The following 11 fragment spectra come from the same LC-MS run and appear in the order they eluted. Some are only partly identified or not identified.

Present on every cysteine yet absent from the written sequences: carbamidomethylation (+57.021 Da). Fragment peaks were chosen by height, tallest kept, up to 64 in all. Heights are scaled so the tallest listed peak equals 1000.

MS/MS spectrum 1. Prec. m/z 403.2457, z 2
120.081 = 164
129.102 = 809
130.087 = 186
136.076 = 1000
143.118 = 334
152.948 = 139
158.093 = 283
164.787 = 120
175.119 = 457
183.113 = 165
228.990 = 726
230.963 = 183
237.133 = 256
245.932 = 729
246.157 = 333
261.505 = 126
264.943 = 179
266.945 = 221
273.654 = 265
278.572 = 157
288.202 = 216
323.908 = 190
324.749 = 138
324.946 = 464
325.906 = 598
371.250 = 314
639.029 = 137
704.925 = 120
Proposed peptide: none found

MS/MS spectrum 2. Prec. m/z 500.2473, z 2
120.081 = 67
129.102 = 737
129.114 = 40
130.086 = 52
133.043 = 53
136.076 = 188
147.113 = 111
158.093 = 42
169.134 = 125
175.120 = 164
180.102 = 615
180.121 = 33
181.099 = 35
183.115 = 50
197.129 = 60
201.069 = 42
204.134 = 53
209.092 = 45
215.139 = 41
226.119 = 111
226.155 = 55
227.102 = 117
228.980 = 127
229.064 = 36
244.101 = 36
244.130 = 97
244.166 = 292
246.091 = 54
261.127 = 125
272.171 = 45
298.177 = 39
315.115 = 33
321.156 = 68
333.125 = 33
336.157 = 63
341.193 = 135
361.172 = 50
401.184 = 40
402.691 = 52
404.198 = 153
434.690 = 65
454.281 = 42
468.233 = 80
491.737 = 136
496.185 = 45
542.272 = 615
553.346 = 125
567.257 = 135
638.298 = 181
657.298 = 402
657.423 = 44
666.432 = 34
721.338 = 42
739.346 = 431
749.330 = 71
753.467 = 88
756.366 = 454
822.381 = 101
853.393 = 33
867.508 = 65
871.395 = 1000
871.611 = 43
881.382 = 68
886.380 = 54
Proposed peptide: KDVDGFYR
How sure: fairly high, 95%
Peaks accounted for:
| m/z | ion |
|---|---|
| 120.081 | imm(F) |
| 129.114 | imm(R) |
| 136.076 | imm(Y) |
| 158.093 | y1-NH3 |
| 175.120 | y1 |
| 226.119 | b2-H2O |
| 227.102 | b2-NH3 |
| 244.130 | b2 |
| 321.156 | y2-NH3 |
| 491.737 | parent-NH3++ |
| 542.272 | y4 |
| 657.298 | y5 |
| 739.346 | y6-NH3 |
| 756.366 | y6 |
| 853.393 | y7-H2O |
| 871.395 | y7 |
Likely co-fragmented peptide: LM(ox)TAYCPK, charge 2, m/z 500.24; its peaks: y1 147.113, y2 244.166, b2 261.127, y3 404.198, y4 567.257, y5 638.298, y7 886.380

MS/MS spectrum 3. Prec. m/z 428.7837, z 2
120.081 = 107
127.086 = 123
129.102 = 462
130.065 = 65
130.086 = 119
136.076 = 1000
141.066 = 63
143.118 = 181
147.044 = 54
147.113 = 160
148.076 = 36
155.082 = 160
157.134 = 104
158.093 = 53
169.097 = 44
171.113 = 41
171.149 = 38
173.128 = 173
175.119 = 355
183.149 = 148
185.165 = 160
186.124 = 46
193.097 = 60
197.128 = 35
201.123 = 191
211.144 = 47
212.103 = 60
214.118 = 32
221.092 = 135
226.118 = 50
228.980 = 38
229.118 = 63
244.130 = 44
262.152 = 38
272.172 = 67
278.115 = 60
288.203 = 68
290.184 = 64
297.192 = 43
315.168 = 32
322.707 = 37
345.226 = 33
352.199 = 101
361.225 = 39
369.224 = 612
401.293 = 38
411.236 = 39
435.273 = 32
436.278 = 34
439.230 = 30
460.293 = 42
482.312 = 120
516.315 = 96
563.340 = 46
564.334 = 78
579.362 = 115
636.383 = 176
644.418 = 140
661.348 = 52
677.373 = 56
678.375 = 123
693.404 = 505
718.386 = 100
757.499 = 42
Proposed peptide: VLKDIIR
How sure: fairly high, 90%
Peaks accounted for:
| m/z | ion |
|---|---|
| 158.093 | y1-NH3 |
| 175.119 | y1 |
| 185.165 | a2 |
| 288.203 | y2 |
| 322.707 | y5++ |
| 401.293 | y3 |
| 516.315 | y4 |
| 644.418 | y5 |
| 757.499 | y6 |

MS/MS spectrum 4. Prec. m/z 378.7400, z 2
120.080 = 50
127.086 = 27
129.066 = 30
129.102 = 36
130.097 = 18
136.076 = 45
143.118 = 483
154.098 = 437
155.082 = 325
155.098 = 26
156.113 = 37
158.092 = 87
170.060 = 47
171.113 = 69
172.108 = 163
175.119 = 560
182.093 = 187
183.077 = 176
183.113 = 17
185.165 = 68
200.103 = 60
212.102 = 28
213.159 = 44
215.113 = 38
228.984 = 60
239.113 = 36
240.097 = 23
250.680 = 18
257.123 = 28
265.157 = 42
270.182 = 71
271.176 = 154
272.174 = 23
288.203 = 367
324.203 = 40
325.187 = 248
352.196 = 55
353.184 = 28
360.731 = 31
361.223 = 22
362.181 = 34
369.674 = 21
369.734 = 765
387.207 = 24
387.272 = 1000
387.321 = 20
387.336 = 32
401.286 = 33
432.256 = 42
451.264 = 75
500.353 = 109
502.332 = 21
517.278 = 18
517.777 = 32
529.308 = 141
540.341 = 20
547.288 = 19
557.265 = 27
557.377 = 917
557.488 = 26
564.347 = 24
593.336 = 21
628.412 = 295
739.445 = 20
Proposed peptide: QAGIVLR
How sure: fairly high, 95%
Peaks accounted for:
| m/z | ion |
|---|---|
| 129.066 | int(AG) |
| 143.118 | int(GI-CO) |
| 158.092 | y1-NH3 |
| 171.113 | int(GI) |
| 172.108 | a2 |
| 175.119 | y1 |
| 182.093 | b2-H2O |
| 183.077 | b2-NH3 |
| 185.165 | int(IV-CO) |
| 200.103 | b2 |
| 213.159 | int(IV) |
| 239.113 | b3-H2O |
| 240.097 | b3-NH3 |
| 250.680 | y4++ |
| 257.123 | b3 |
| 270.182 | int(GIV) |
| 271.176 | y2-NH3 |
| 288.203 | y2 |
| 352.196 | b4-H2O |
| 353.184 | b4-NH3 |
| 369.734 | parent-H2O++ |
| 387.272 | y3 |
| 451.264 | b5-H2O |
| 500.353 | y4 |
| 557.377 | y5 |
| 564.347 | b6-H2O |
| 628.412 | y6 |

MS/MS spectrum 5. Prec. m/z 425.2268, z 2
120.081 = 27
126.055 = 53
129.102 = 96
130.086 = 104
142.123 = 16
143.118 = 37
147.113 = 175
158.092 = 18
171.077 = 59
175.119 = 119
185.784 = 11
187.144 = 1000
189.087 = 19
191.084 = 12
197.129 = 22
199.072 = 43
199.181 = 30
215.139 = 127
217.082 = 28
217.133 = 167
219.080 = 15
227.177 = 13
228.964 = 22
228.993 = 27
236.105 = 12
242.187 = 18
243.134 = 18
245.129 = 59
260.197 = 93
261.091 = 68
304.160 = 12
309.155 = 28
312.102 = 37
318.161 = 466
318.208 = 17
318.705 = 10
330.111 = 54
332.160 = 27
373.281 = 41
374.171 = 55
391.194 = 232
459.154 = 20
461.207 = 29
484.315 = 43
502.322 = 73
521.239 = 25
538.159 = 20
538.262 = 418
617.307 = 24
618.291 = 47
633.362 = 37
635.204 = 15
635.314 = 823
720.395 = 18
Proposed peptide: TLPFSER
How sure: fairly high, 85%
Other candidates: something unlisted, very low, 15%
Peaks accounted for:
| m/z | ion |
|---|---|
| 120.081 | imm(F) |
| 158.092 | y1-NH3 |
| 175.119 | y1 |
| 187.144 | a2 |
| 189.087 | int(SE-CO) |
| 197.129 | b2-H2O |
| 199.072 | int(SE-H2O) |
| 215.139 | b2 |
| 217.082 | int(SE) |
| 217.133 | int(PF-CO) |
| 245.129 | int(PF) |
| 304.160 | y2 |
| 309.155 | y5-H2O++ |
| 318.161 | y5++ |
| 332.160 | int(PFS) |
| 374.171 | y3-NH3 |
| 391.194 | y3 |
| 521.239 | y4-NH3 |
| 538.262 | y4 |
| 617.307 | y5-H2O |
| 618.291 | y5-NH3 |
| 635.314 | y5 |

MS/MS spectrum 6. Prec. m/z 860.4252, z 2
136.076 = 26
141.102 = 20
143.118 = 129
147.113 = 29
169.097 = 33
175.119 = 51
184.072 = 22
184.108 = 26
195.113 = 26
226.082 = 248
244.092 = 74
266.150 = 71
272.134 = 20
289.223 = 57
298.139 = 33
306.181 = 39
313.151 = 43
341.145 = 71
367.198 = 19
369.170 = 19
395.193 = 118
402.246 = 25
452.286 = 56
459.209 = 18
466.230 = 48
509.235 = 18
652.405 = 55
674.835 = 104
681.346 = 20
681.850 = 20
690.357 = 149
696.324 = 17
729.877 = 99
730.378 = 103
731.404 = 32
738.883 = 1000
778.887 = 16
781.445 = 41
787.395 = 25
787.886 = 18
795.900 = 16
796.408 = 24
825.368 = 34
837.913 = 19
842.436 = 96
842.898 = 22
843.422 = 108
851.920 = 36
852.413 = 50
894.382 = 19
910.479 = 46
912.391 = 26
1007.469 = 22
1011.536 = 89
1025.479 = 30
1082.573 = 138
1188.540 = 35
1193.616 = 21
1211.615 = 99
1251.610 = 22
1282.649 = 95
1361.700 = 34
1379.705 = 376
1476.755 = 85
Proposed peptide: not identified

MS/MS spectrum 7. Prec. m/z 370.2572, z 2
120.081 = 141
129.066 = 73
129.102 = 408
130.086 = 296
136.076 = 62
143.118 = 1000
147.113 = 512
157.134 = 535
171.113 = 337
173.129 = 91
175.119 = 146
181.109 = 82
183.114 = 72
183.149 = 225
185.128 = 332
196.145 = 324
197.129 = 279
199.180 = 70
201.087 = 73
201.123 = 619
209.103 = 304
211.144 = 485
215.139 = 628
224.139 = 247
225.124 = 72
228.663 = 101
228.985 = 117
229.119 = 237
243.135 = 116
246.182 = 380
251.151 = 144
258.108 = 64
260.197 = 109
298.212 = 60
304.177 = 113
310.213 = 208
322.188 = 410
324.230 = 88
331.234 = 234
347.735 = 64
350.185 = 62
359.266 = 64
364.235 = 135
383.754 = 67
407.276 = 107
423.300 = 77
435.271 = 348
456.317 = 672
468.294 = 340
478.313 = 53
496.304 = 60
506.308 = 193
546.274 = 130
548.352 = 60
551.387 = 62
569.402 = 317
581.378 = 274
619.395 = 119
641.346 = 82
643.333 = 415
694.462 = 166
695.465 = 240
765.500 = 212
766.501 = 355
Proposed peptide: GLLPLVK
How sure: fairly high, 85%
Other candidates: something unlisted, very low, 15%
Peaks accounted for:
| m/z | ion |
|---|---|
| 129.102 | y1-H2O |
| 130.086 | y1-NH3 |
| 143.118 | a2 |
| 147.113 | y1 |
| 171.113 | b2 |
| 228.663 | y4++ |
| 246.182 | y2 |
| 310.213 | int(PLV) |
| 324.230 | int(LLP) |
| 359.266 | y3 |
| 423.300 | int(LPLV) |
| 456.317 | y4 |
| 569.402 | y5 |

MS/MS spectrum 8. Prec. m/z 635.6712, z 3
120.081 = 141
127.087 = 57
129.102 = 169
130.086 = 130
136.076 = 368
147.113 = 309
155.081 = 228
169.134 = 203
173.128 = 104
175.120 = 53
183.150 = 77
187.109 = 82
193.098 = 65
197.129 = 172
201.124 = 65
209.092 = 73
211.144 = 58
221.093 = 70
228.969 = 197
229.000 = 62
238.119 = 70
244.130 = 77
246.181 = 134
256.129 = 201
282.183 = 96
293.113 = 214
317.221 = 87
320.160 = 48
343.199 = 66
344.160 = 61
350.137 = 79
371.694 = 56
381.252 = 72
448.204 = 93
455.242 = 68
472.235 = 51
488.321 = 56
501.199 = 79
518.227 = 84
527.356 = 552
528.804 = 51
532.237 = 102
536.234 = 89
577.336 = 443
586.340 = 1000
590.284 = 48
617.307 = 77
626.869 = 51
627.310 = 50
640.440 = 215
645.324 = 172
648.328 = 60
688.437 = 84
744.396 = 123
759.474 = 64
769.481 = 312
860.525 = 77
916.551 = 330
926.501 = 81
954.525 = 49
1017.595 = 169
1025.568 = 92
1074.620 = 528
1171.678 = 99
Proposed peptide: no reliable match
A peptide near this m/z would explain some peaks: VPGTFEIPLAVK, charge 2, m/z 635.87; its peaks: y1 147.113, b2 197.129, y2 246.181, y3 317.221, y5 527.356, y6 640.440, b7 744.396, y7 769.481, y8 916.551, b9 954.525, y9 1017.595, b10 1025.568, y10 1074.620, y11 1171.678

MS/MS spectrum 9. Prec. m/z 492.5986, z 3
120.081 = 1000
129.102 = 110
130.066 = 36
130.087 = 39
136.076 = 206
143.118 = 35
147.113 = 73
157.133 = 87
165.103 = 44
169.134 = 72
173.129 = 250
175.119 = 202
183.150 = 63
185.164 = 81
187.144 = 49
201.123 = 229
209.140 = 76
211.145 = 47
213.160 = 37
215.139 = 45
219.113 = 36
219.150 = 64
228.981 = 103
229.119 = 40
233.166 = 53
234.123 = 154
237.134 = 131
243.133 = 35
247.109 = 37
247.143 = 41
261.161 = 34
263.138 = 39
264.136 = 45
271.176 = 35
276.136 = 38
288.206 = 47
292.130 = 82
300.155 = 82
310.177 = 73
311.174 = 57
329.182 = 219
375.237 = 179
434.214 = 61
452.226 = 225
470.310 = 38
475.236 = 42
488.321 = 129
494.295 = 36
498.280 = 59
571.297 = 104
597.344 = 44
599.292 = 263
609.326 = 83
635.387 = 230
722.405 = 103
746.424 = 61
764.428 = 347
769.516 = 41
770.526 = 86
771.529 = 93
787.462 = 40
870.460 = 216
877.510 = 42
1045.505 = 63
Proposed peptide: unassigned
A peptide near this m/z would explain some peaks: HVSQFIEFLSIR, charge 3, m/z 492.60; its peaks: y1 175.119, b2 237.134, y3 375.237, b4 452.226, y4 488.321, b5 599.292, y5 635.387, y6 764.428, y7 877.510

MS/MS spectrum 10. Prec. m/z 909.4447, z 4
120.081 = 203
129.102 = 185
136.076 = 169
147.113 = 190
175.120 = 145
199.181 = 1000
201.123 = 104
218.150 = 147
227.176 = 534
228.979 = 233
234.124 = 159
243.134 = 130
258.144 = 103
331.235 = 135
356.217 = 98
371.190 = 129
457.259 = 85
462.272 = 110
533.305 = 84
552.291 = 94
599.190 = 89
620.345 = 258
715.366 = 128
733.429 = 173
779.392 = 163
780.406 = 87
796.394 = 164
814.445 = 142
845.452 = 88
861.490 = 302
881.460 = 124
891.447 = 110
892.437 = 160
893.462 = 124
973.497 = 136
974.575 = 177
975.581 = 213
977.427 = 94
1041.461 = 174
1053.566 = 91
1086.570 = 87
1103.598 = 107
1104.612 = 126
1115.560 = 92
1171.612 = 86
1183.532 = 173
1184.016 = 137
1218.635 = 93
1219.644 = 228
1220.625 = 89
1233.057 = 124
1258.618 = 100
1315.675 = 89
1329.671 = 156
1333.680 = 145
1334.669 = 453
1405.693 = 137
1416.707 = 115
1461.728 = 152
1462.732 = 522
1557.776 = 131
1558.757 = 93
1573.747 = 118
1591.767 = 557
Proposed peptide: RDGTITAVVGTVVGNLGAPYRDANDDDSGNVMSAAR
How sure: fairly high, 90%
Peaks accounted for:
| m/z | ion |
|---|---|
| 136.076 | imm(Y) |
| 175.120 | y1 |
| 457.259 | b9++ |
| 715.366 | b7 |
| 814.445 | b8 |
| 892.437 | y9 |
| 977.427 | y18++ |
| 1041.461 | y20++ |
| 1053.566 | b11-H2O |
| 1183.532 | y23++ |
| 1233.057 | y24++ |
Likely co-fragmented peptide: IIEGADDEIQLSAMLAK, charge 2, m/z 908.97; its peaks: y1 147.113, y2 218.150, b2 227.176, y3 331.235, b3 356.217, y6 620.345, y7 733.429, y8 861.490, y9 974.575, y12 1333.680, y14 1461.728

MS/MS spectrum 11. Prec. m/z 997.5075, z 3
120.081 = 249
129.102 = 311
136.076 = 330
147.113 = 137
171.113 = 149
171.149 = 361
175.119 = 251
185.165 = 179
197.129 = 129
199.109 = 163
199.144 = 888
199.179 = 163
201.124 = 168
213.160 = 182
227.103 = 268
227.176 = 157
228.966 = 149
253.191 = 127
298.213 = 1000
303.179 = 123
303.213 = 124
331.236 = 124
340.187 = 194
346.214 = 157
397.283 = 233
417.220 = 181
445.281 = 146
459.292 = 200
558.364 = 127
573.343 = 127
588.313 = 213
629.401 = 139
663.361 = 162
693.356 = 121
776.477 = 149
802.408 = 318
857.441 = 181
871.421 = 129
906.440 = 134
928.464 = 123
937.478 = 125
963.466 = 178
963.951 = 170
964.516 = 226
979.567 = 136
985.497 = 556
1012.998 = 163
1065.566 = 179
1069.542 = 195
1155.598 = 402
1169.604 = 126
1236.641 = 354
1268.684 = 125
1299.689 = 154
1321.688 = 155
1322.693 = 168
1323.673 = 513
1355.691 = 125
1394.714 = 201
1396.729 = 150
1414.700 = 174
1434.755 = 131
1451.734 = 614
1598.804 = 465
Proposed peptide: not identified

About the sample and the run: Experimental condition: organism: Metallosphaera javensis; material: whole cells; treatment: none (host monoculture). Proteins were cut into peptides with trypsin. The fragmentation method was HCD, and the measurements were made on Orbitrap Exploris 480.